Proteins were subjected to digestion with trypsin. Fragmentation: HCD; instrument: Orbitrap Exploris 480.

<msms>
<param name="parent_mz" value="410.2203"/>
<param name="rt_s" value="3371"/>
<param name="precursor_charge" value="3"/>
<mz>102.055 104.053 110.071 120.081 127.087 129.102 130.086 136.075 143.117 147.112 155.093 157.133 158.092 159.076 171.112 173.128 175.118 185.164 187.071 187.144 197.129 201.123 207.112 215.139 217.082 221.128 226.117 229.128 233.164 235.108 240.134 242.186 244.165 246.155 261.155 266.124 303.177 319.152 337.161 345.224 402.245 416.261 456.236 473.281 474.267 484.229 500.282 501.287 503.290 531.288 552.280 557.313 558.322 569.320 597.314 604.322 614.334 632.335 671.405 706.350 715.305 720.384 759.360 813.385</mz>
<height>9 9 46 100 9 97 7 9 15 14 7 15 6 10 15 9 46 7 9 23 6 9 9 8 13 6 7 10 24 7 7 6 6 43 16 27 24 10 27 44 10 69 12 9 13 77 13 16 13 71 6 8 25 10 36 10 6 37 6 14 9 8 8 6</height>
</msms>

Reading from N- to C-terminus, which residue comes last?
The residue is arginine (R).

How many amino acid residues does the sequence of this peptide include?
11 residues in total.

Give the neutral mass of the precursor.
Taking the proton mass 1.00728 off the m/z and then multiplying by 3 gives 1227.639 Da.

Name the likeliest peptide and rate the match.
1) HQAFLTDAVAR	confident

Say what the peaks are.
{"110.071": "H immonium", "120.081": "F immonium", "143.117": "internal AV-CO", "158.092": "y1-NH3", "159.076": "internal DA-CO", "171.112": "internal AV", "175.118": "y1", "187.071": "internal DA", "187.144": "internal LT-CO", "197.129": "internal LT-H2O", "215.139": "internal LT", "217.082": "internal TD", "229.128": "y2-NH3", "246.155": "y2", "266.124": "b2", "319.152": "b3-H2O", "337.161": "b3", "345.224": "y3", "416.261": "y4", "456.236": "a4", "484.229": "b4", "531.288": "y5", "569.320": "a5", "597.314": "b5", "632.335": "y6", "813.385": "b7"}

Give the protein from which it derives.
Pyridoxine 5'-phosphate synthase (pdxJ, Q1MEB7, Rhizobium johnstonii), residues 116 to 126 (not unique: other genes encoding it, 2).

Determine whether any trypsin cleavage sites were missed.
None.

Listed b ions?
b2, b3, b4, b5 and b7.